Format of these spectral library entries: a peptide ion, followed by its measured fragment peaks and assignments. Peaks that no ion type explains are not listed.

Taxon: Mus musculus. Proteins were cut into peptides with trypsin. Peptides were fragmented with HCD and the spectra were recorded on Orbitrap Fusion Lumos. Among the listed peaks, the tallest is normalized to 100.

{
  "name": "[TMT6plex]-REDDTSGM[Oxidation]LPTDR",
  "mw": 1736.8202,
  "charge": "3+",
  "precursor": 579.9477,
  "moz": [175.119, 230.170, 315.674, 373.187, 467.227, 471.219, 488.246, 495.738, 558.614, 569.256, 601.329, 613.314, 728.341, 741.389, 745.366, 828.418, 929.468, 973.441, 990.467, 1044.493, 1073.503],
  "relInt": [47, 7, 47, 84, 7, 9, 44, 15, 100, 18, 15, 7, 10, 15, 9, 12, 31, 9, 12, 11, 11],
  "ann": ["y1", "cleaved tag", "b3++", "b4++", "b6++", "y4-NH3", "y4", "b7++", "prec-CH4SO+++", "b8++", "y5", "b3-NH3", "b4-NH3", "y7-CH4SO", "b4", "y8-CH4SO", "y9-CH4SO", "b7-NH3", "b7", "y10-CH4SO", "b8-CH4SO"]
}
Certainty: confident, 99%